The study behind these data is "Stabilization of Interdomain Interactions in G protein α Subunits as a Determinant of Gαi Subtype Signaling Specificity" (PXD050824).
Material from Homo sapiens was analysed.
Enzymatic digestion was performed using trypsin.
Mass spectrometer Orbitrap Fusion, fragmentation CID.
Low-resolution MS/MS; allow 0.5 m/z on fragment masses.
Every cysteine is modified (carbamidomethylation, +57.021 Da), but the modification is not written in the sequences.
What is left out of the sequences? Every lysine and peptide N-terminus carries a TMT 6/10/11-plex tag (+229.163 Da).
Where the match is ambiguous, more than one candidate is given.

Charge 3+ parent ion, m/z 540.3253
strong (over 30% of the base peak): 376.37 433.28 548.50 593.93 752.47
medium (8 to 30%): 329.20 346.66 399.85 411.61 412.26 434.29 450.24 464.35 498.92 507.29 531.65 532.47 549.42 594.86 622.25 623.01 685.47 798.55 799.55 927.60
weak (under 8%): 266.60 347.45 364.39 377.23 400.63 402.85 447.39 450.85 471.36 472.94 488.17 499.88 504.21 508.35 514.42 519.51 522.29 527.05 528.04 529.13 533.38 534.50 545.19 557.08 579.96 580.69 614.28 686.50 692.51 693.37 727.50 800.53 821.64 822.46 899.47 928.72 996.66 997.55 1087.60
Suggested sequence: QITLLECVGK (0.99)
Modified residues: only the fixed ones
Formula: C66[13C]8H129N15[15N]2O20S
Calculated mass: 1617.9530 Da
Precursor mass error: +0.7 ppm
Backbone bonds with an ion: 7 of 9
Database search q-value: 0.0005
Protein match: Activin receptor type-1 (ACVR1, Q04771)
Measured neutral mass: 1617.954 Da
What each peak is: 346.66 is y4++ | 376.37 is y1 | 377.23 is y1 isotope | 399.85 is b5++ | 411.61 is y5++ | 433.28 is y2 | 434.29 is y2 isotope | 464.35 is b6++ | 471.36 is b2 | 514.42 is y3-H2O | 532.47 is y3 | 533.38 is y3 isotope | 593.93 is b8++ | 622.25 is b9++ or y9-H2O++ | 685.47 is b4 | 686.50 is b4 isotope | 692.51 is y4 | 693.37 is y4 isotope | 798.55 is b5 | 799.55 is b5 isotope | 927.60 is b6 | 928.72 is b6 isotope | 1087.60 is b7